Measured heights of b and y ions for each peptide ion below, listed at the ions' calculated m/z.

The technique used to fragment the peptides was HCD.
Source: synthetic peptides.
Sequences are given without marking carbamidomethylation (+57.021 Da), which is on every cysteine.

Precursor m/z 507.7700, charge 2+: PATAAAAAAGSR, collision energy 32
169.097 924 b2
175.119 130 y1
270.145 567 b3
319.172 63 y3
337.683 6 y8++
341.182 251 b4
390.210 163 y4
412.219 139 b5
423.725 3 y10++
459.244 8 y11++
461.247 357 y5
483.256 80 b6
532.284 430 y6
554.293 15 b7
603.321 842 y7
625.330 18 b8
674.358 926 y8
696.367 4 b9
745.395 587 y9
753.389 3 b10
846.443 999 y10
917.480 457 y11

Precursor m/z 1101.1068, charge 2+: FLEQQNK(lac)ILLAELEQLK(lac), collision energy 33
261.160 510 b2
390.202 226 b3
518.261 136 b4
589.319 332 y4
646.320 109 b5
702.403 379 y5
760.362 103 b6
831.446 349 y6
902.483 674 y7
960.479 255 b7
1015.567 645 y8
1073.563 67 b8
1128.651 999 y9
1241.735 520 y10
1441.851 181 y11
1555.894 323 y12
1683.953 104 y13

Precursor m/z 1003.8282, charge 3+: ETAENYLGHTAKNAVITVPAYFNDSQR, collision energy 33
175.119 26 y1
231.098 1 b2
303.178 5 y2
390.210 87 y3
465.209 2 y7++
505.237 11 y4
549.254 67 y9++
598.788 5 y10++
619.279 26 y5
708.284 10 b6
755.388 2 y13++
766.348 51 y6
929.411 65 y7
1000.448 43 y8
1097.501 999 y9
1196.569 68 y10
1297.617 123 y11

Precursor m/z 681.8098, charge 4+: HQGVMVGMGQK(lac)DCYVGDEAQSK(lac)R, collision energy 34
175.119 290 y1
266.125 174 b2
295.666 52 y4++
331.185 23 y5++
375.235 84 y2
422.215 73 b4
462.210 79 y11+++
462.267 546 y3
531.265 21 y9++
588.262 70 b15+++
590.326 640 y4
661.363 611 y5
790.405 283 y6
905.432 182 y7
962.454 999 y8
1061.522 159 y9

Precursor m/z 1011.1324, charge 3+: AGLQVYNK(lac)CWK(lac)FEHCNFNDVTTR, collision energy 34
129.066 44 b2
175.119 512 y1
242.150 999 b3
276.167 131 y2
353.180 50 y6++
370.208 530 b4
377.214 290 y3
469.277 186 b5
476.283 611 y4
591.310 91 y5
705.353 127 y6
852.421 153 y7
966.464 324 y8
1200.528 115 y17++
1331.594 179 y19++

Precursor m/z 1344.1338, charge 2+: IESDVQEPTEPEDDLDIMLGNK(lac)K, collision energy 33
243.134 866 b2
347.229 362 y2
518.293 820 y4
631.377 434 y5
762.418 759 y6
801.362 423 b7
875.502 342 y7
1559.762 999 y13
1886.905 595 y16

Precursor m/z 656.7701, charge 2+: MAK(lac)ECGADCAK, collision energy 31
147.113 561 y1
203.085 256 b2
218.150 137 y2
282.626 21 y5++
378.181 28 y3
403.201 999 b3
532.244 177 b4
564.245 25 y5
591.250 30 y10++
621.266 147 y6
749.296 9 b6

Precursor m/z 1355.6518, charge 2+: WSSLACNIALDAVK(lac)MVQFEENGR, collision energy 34
175.119 422 y1
346.183 328 y3
475.226 187 y4
604.269 276 y5
751.337 320 y6
879.396 682 y7
978.464 455 y8
1109.504 682 y9
1309.620 999 y10
1408.689 264 y11
1479.726 678 y12
1594.753 518 y13
1707.837 446 y14
1778.874 853 y15

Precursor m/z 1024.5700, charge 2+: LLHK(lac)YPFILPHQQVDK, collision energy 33
147.113 95 y1
262.140 45 y2
364.234 794 b3
489.267 97 y4
564.350 633 b4
617.325 146 y5
727.414 370 b5
754.384 115 y6
851.437 999 y7
911.486 139 y14++
964.521 203 y8
971.535 101 b7
1077.605 67 y9
1084.619 42 b8
1197.703 108 b9
1224.674 73 y10
1321.726 902 y11
1484.790 388 y12
1684.906 97 y13

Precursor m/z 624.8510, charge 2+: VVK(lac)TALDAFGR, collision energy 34
175.119 160 y1
199.144 107 b2
232.140 76 y2
283.140 13 y5++
286.176 11 b5++
379.209 44 y3
399.260 159 b3
450.246 323 y4
500.308 23 b4
525.783 57 y9++
565.273 181 y5
575.317 11 y10++
678.357 239 y6
749.394 514 y7
850.442 999 y8
1050.558 691 y9

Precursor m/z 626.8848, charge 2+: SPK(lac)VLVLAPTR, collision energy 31
175.119 676 y1
185.092 205 b2
279.174 5 y5++
373.219 197 y3
385.208 694 b3
444.257 474 y4
484.277 361 b4
534.842 11 y9++
557.341 469 y5
583.369 312 y10++
597.361 180 b5
656.409 529 y6
696.429 75 b6
769.493 999 y7
809.513 11 b7
868.561 484 y8
880.550 3 b8
1068.678 140 y9